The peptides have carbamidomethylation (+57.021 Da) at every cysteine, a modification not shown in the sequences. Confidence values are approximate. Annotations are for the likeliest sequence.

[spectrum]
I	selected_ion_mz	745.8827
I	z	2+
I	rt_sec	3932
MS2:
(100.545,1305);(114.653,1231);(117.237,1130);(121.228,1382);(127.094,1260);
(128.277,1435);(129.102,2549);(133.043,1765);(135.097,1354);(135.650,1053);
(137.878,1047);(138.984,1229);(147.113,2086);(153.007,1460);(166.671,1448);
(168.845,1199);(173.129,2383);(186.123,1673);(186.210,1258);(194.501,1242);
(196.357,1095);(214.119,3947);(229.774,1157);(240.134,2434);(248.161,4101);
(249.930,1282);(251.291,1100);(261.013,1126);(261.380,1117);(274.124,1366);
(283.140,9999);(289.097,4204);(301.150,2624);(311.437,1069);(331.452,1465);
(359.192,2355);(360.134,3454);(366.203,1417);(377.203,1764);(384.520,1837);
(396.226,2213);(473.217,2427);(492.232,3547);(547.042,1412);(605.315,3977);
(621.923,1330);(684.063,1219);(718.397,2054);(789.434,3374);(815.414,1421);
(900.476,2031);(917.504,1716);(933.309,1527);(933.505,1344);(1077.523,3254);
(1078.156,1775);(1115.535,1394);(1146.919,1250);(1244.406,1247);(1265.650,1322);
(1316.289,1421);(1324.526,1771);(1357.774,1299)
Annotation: y1-H2O = 129.102, C(cam) immonium = 133.043, y1 = 147.113, a2 = 186.123, b2 = 214.119, y2 = 248.161, int(LC) = 274.124, b3-H2O = 283.140, int(CQ) = 289.097, b3 = 301.150, y3-H2O = 359.192, int(CQA) = 360.134, y3 = 377.203, b4-H2O = 396.226, int(LCQA) = 473.217, y4 = 492.232, y5 = 605.315, y6 = 718.397, y7 = 789.434, y8-NH3 = 900.476, y8 = 917.504, y9 = 1077.523
Candidates, best first:
1. (carb)-GISLCQAILDETK (confident, 99%)
Mass error: +4.2 ppm; Matched intensity: 54%; Backbone bonds with an ion: 11 of 12; From protein: Annexin A1 (ANXA1, P04083); Residues: 320-332; Protein's organism: Homo sapiens; Order not fixed by the main ion series: G1-I2

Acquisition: The specimen is from Homo sapiens. The sample: clinical group: histologically normal; time: adult; material: esophagus; extract: basic reversed-phase peptide fractionation; method: basic reversed-phase fractionation, LTQ Orbitrap Velos; fraction: 11. Fragmentation used: HCD.